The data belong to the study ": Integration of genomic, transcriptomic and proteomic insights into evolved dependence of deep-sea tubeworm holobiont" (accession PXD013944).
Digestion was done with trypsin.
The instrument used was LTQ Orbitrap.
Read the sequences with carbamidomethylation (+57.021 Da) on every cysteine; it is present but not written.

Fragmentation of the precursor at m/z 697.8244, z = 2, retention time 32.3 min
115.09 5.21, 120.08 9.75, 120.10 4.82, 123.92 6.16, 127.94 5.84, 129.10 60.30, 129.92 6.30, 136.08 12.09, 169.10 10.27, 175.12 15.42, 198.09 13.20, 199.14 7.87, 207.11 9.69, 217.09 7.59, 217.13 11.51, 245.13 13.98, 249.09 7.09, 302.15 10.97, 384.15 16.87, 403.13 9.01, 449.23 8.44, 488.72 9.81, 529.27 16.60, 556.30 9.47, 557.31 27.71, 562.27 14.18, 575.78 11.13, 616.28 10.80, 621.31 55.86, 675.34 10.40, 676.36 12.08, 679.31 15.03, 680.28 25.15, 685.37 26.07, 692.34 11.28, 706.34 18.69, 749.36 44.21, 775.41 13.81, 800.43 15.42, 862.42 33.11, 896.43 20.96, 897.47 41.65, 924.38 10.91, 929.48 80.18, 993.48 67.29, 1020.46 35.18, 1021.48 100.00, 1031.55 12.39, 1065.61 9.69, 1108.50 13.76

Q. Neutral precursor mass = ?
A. 1393.634 Da, i.e. (m/z − 1.00728) × 2.

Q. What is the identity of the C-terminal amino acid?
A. Residue: arginine (R).

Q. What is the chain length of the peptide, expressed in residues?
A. Length: 14 residues.

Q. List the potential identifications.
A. GTGADPFGAPTM(+15.99)TR, probability 99%

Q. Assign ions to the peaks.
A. [(120.08, "imm. F"), (175.12, "y(1)"), (198.09, "b(3)-H2O"), (302.15, "internal PFG"), (384.15, "b(5)-H2O"), (621.31, "y(5)"), (692.34, "y(6)"), (749.36, "y(7)"), (896.43, "y(8)"), (929.48, "y(9)-CH4SO"), (993.48, "y(9)"), (1108.50, "y(10)")]